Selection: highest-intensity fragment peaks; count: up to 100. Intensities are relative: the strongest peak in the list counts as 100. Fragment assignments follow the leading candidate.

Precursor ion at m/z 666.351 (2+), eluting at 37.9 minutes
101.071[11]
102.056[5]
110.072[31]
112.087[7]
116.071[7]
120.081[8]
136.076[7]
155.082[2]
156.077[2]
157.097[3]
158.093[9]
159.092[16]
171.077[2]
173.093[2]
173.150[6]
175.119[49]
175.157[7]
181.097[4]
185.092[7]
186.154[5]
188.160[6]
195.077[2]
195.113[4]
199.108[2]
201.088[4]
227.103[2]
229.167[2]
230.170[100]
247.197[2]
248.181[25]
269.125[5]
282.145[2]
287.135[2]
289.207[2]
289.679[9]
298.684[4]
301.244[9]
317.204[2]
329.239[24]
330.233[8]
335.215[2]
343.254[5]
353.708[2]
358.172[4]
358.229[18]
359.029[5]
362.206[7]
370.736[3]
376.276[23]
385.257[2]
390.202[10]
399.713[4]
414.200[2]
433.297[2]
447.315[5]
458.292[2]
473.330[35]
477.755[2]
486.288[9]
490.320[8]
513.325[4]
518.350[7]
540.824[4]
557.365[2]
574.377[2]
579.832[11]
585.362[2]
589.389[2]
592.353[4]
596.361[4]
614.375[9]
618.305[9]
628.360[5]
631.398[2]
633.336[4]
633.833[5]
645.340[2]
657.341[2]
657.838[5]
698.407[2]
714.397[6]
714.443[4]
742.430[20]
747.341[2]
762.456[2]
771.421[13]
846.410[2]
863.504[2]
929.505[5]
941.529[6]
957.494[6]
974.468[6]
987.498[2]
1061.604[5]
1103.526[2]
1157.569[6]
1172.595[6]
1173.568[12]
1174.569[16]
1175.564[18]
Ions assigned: y_1 (175.12) | y_5 (618.31) | y_6 (747.34) | y_7 (846.41) | y_8 (974.47) | b_1 (358.23) | b_2 (486.29) | b_3 (585.36) | b_4 (714.40) | b_5 (771.42) | b_6 (957.49) | b_8 (1157.57) | y_1-NH3 (158.09) | y_2-NH3 (287.14) | y_3-NH3 (358.17) | a_1 (330.23) | a_2 (458.29) | a_3 (557.37) | a_6 (929.51) | precursor-H2O^2 (657.34) | precursor-NH3^2 (657.84) | internal QVEG (414.20) | Q immonium (101.07) | E immonium (102.06) | R-NH3 immonium (112.09) | W immonium (159.09) | cleaved tag (230.17)
Candidate: (+229.16)-QQVEGWAER [0.99]
Calculated mass: 1330.6833 Da
Matched intensity: 39%
Bond coverage: 7 of 8
Precursor neutral mass: 1330.687 Da
Order taken from the database: A7-E8

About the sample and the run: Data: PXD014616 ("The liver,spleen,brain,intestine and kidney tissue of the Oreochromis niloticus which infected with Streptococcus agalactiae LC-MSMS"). The biological material was derived from Oreochromis niloticus niloticus. Nile tilapia were infected with a virulent Streptococcus agalactiae strain (HN016) or its attenuated passage-derived strain (YM001), alongside uninfected controls, to study how the pathogen causes acute meningitis. Host tissues were analysed by TMT-labelled quantitative proteomics with high-pH peptide fractionation. Experimental condition: fraction: 5. The digestion used trypsin. Instrument: Q Exactive, HCD.